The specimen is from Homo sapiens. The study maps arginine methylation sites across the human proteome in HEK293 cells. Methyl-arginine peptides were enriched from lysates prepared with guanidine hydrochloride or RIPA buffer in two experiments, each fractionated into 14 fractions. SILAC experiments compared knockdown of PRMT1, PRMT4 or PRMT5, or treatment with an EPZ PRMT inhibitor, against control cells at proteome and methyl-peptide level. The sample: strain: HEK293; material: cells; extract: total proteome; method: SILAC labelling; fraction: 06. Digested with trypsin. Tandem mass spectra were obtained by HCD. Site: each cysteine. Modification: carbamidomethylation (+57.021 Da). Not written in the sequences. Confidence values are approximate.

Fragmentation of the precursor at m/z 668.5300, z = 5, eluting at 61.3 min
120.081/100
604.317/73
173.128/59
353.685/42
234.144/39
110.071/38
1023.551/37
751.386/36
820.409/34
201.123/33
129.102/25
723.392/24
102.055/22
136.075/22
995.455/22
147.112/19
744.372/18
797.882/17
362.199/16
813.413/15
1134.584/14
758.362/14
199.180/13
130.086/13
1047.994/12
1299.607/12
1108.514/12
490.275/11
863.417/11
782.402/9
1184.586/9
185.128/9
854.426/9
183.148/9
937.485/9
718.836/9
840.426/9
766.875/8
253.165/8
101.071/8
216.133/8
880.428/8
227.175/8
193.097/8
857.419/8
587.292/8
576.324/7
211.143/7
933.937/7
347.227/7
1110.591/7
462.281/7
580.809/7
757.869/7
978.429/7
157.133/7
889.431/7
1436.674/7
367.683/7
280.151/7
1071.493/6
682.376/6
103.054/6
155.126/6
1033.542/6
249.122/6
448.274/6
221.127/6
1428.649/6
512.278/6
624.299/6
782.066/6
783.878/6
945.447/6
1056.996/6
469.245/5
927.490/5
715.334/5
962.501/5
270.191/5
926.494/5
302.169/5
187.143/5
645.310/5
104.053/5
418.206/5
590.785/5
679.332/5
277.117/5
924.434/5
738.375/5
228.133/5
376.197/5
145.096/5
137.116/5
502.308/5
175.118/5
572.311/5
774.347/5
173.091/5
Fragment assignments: y1 at 147.112, y2 at 234.144, y3 at 347.227, y4 at 448.274, y6 at 682.376, y7 at 813.413, y8 at 926.494, y9 at 1023.551, y9 2+ at 512.278, y10 2+ at 580.809, y13 2+ at 766.875, y19 3+ at 744.372, y20 3+ at 782.066, y21 3+ at 820.409, y22 3+ at 863.417, b2 at 270.191, b4 at 490.275, b5 at 604.317, b6 at 751.386, b6 2+ at 376.197, b7 at 880.428, b8 at 995.455, b13 2+ at 797.882, b14 2+ at 854.426, y1-H2O at 129.102, y1-NH3 at 130.086, y2-H2O at 216.133, y13-H2O 2+ at 757.869, y13-NH3 2+ at 758.362, b2-NH3 at 253.165, b5-NH3 at 587.292, b6-NH3 2+ at 367.683, b8-NH3 at 978.429, a4 at 462.281, a5 at 576.324, a6 at 723.392, IS-CO internal at 173.128, PI-CO internal at 183.148, IS internal at 201.123, PI internal at 211.143, FT-CO internal at 221.127, NI internal at 228.133, FT internal at 249.122, FE internal at 277.117, TIS internal at 302.169, immonium Q at 101.071, immonium E at 102.055, immonium M at 104.053, immonium H at 110.071, immonium F at 120.081, immonium Y at 136.075, y20 3+ 13C at 782.402, y8 13C at 927.490
Matches:
1. IRGYNFEDLTDRNIVQEDHPIMSFTISK 0.99
Mods: none
Elemental formula: C147H228N40O47S
Monoisotopic mass: 3337.6401 Da
Error: -7.9 ppm
Share of listed intensity explained: 71%
Species: Homo sapiens
Residues whose order the peaks leave open: I1-R2, G3-Y4, T10-N13, Q16-D18, S23-F24